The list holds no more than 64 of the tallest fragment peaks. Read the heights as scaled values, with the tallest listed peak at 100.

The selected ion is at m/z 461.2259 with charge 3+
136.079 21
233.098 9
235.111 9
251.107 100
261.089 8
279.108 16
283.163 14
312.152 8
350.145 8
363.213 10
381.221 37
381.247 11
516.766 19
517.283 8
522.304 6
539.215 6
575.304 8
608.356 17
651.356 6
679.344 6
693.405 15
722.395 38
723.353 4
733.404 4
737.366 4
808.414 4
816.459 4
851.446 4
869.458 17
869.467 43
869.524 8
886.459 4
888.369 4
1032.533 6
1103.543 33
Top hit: DYAYFNNIPHK [0.99]
Molecular formula: C65H88N16O18 | Monoisotopic mass: 1380.6463 Da | Backbone bonds with an ion: 7 of 10 | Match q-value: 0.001 | Order not shown by the fragments: D1-Y2, P9-K11
Fragment assignments:
a(2): 251.107
y(7): 869.467
y(6): 722.395
y(3): 381.221
y(9): 1103.543
imm(Y): 136.079
y(8)++: 516.766
y(5): 608.356
b(2): 279.108
y(3)-H2O: 363.213
internal-YA: 235.111
b(2)-H2O: 261.089
b(3): 350.145
y(8): 1032.533
b(7): 888.369

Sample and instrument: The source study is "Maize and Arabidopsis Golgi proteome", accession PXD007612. The study covers Arabidopsis thaliana and Zea mays. The protease here was trypsin. Instrument | TripleTOF 5600.